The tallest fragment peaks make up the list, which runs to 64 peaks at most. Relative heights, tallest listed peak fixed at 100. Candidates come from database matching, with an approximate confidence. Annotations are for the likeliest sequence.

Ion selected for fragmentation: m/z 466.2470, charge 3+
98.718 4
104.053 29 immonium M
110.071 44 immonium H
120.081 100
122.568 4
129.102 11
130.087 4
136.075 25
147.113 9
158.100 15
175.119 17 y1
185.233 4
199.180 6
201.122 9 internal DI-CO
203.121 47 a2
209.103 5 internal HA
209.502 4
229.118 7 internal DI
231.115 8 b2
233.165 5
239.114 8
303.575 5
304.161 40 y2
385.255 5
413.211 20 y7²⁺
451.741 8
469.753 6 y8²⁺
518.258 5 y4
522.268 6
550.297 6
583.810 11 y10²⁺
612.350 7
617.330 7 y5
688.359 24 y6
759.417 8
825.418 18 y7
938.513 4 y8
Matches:
  MVDIIHAVVDER, probability 99%
Modifications: none
Elemental formula: C60H101N17O19S
Mass error: +0.8 ppm
Backbone bonds with an ion: 8 of 11
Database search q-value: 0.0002
Source protein: Propionyl-CoA carboxylase beta chain, mitochondrial (PCCB, Q2TBR0)
Location: 316-327
Measured neutral mass: 1395.719 Da
Cleavage: one end was not made by the enzyme

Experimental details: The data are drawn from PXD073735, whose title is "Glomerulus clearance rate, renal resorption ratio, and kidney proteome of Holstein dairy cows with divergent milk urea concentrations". The sample was taken from Bos taurus. The digestion used trypsin. Instrument | Q Exactive HF.